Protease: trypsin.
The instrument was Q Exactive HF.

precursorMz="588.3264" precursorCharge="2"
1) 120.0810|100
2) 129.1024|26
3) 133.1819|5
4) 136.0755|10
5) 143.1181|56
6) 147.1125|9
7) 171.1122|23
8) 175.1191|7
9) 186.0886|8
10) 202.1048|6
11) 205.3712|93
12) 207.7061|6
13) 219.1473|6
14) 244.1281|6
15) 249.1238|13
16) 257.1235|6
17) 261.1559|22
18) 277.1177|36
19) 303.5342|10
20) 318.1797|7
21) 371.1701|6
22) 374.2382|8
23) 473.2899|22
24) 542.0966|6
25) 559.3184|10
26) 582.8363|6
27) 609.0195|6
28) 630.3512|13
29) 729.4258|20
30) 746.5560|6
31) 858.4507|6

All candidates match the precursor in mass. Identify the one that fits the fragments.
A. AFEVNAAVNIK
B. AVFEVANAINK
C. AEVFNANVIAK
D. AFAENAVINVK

AVFEVANAINK, option B. Series b and y, matched ions: 3 for A, 8 for B, 2 for C and 1 for D.

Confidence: 99%
Ions assigned:
y1	147.1125
y2	261.1559
y3	374.2382
y5	559.3184
y6	630.3512
y7	729.4258
b2	171.1122
b3	318.1797
y1-18	129.1024
y2-17	244.1281
a2	143.1181
internal-AN	186.0886
internal-FE-28	249.1238
internal-ANA	257.1235
internal-FE	277.1177
immonium F	120.0810